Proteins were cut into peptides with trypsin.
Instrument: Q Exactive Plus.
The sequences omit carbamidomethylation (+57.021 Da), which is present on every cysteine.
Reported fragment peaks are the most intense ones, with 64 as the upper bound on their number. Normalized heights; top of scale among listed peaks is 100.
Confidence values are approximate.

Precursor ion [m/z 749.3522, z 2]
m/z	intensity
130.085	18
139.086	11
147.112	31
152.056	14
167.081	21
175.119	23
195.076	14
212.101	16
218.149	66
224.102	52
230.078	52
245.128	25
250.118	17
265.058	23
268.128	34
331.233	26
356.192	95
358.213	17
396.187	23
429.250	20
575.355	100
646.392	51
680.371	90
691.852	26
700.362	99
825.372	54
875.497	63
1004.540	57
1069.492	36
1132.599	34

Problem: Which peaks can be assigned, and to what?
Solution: 147.11 y(1) +K, 218.15 y(2) +A, 331.23 y(3) +I, 575.36 y(5) +PF, 646.39 y(6) +A, 875.50 y(8) +TQ, 1004.54 y(9) +E, 1132.60 y(10) +Q, 265.06 b(2) +S(+79.97)P, 130.09 y(1)-NH3, 429.25 y(8)-H2O^2, 167.08 b(2)-H3PO4, 268.13 b(3)-H3PO4, 396.19 b(4)-H3PO4, 825.37 b(8)-H3PO4, 1069.49 b(10)-H3PO4, 700.36 parent-H3PO4^2, 245.13 internal-PF, 358.21 internal-PFI

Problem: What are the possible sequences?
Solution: S(+79.97)PTQETQAPFIAK
Probability: 99%

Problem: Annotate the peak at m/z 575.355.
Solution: The peak at m/z 575.355 is y(5): the last 5 residues (PFIAK), charge 1+.

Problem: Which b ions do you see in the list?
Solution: b2.

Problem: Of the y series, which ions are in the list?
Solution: y1, y2, y3, y5, y6, y8, y9 and y10.